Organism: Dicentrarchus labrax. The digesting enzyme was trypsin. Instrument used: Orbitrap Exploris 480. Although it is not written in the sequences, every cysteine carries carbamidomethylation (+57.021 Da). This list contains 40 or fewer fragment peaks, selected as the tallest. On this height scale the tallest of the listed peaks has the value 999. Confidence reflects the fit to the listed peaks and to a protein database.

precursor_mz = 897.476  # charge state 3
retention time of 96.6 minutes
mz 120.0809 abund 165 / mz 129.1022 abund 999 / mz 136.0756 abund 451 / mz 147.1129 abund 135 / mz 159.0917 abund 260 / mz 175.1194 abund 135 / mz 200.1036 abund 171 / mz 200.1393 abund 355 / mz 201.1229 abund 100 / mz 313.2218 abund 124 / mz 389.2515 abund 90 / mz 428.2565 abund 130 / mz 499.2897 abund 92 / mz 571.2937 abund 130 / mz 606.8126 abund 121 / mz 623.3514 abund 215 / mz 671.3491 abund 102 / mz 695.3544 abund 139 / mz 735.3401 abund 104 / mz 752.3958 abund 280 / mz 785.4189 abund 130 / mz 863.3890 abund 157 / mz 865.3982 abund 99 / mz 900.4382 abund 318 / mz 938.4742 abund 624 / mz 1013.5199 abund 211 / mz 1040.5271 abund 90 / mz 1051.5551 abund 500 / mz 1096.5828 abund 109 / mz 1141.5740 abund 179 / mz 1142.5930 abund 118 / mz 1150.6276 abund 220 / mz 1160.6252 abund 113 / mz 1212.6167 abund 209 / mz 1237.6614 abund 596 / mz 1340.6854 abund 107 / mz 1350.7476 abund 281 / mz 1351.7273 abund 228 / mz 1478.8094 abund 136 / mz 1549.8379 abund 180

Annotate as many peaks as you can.
imm. F at 120.0809, y1-H2O at 129.1022, y1 at 147.1129, imm. W at 159.0917, internal AQ at 200.1036, b2 at 200.1393, internal LS at 201.1229, b3 at 313.2218, y3 at 389.2515, b4 at 428.2565, b5 at 499.2897, b11^2 at 571.2937, b12^2 at 606.8126, y5 at 623.3514, y6 at 752.3958, b8 at 785.4189, b9 at 900.4382, y7 at 938.4742, b10 at 1013.5199, y8 at 1051.5551, y19^2 at 1096.5828, b11 at 1141.5740, b21-H2O^2 at 1142.5930, y9 at 1150.6276, b12 at 1212.6167, y10 at 1237.6614, b13 at 1340.6854, y11 at 1350.7476, y12 at 1478.8094, y13 at 1549.8379

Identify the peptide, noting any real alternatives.
AKLDASAQDLQAQLSVLWESFNKK
Confidence in the match: 99%
Alternatives: none close

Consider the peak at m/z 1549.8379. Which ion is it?
The ion at m/z 1549.8379 is y13, corresponding to the last 13 residues (AQLSVLWESFNKK), charge 1+.

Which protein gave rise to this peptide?
Apolipoprotein A-IV (A0A8P4G643), residues 212 to 235.

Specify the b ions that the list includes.
b2, b3, b4, b5, b8, b9, b10, b11, b12 and b13.